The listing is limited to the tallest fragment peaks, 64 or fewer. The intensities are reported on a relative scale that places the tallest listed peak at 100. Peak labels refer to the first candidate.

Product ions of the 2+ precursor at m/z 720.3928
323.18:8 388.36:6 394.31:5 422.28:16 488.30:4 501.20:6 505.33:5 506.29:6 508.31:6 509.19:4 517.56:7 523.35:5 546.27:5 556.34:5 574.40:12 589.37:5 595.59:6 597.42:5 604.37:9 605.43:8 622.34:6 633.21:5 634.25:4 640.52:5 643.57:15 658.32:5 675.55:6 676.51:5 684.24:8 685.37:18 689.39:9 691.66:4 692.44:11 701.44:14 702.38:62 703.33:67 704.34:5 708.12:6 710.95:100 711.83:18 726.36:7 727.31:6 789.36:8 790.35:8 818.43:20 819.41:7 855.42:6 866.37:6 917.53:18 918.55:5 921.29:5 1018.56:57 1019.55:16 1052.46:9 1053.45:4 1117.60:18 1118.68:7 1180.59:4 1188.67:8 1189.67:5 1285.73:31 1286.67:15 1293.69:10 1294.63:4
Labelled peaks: y3 at 388.36, y5 at 574.40, y6 at 689.39, y7 at 818.43, y8 at 917.53, y9 at 1018.56, y10 at 1117.60, y11 at 1188.67, y12 at 1285.73, y12++ at 643.57, b4 at 323.18, b5 at 422.28, b6 at 523.35, b7 at 622.34, b9 at 866.37, b11 at 1052.46, b12 at 1180.59, b13 at 1293.69, y5-H2O at 556.34, b6-H2O at 505.33, b7-H2O at 604.37, a5 at 394.31, precursor-H2O++ at 710.95, y7 isotope at 819.41, y8 isotope at 918.55, y9 isotope at 1019.55, b11 isotope at 1053.45, y10 isotope at 1118.68, y11 isotope at 1189.67, y12 isotope at 1286.67, b13 isotope at 1294.63
Candidates, best first:
- GPPAVTVEDADKLK: 99%
Formula: C63H106N16O22
Mass error: +3.0 ppm
Explained intensity: 56%
Cleavages seen: 11 of 13
Measured neutral mass: 1438.771 Da
Order not shown by the fragments: G1-P2, A10-D11

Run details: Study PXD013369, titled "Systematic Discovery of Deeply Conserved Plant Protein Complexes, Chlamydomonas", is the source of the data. The biological material was derived from Chlamydomonas reinhardtii. The sample: run type: fraction series; material: whole cells; fraction: 50. Digestion enzyme: trypsin. Peptides were fragmented with CID. Fragment m/z values are accurate only to about 0.5.